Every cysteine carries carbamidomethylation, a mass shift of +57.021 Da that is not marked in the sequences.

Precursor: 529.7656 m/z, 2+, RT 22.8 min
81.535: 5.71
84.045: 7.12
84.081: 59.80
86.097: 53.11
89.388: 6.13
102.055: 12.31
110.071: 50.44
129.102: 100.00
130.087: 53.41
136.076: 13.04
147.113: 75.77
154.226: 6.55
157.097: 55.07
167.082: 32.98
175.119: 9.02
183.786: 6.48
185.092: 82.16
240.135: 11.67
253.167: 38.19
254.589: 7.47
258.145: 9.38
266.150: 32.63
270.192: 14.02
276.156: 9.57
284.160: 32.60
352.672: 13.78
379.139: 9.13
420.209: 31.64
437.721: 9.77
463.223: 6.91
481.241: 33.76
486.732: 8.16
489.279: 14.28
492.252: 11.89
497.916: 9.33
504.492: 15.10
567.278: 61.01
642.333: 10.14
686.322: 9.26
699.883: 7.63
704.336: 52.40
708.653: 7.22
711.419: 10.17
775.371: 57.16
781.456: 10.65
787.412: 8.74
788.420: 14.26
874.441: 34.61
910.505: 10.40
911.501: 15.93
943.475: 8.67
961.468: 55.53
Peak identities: y1-H2O 129.102, b2 185.092, y1 147.113, y5 567.278, Imm-K-NH3 84.081, y7 775.371, y9 961.468, a2 157.097, y1-NH3 130.087, y6 704.336, Imm-H 110.071, y8 874.441, y9²⁺ 481.241, b2-H2O 167.082, b3-H2O 266.150, b3 284.160, y4 420.209, y6²⁺ 352.672, Imm-E 102.055, b5 492.252, y8²⁺ 437.721, y2 276.156, y2-H2O 258.145, y6-H2O 686.322, Imm-E-H2O 84.045
Top hit: PSVAHFGSEK
P(correct): 99%
PTMs: none; Formula: C47H71N13O15; Monoisotopic mass: 1057.5193 Da; Precursor mass error: -2.5 ppm; Intensity explained: 74%; Protein match: E3 SUMO-protein ligase ZNF451 (ZNF451, Q9Y4E5); Taxon: Homo sapiens; Neutral mass: 1057.517 Da; Stretches of unproven order: G7-S8

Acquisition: The material is from Homo sapiens. Digest: trypsin. Fragmentation = HCD.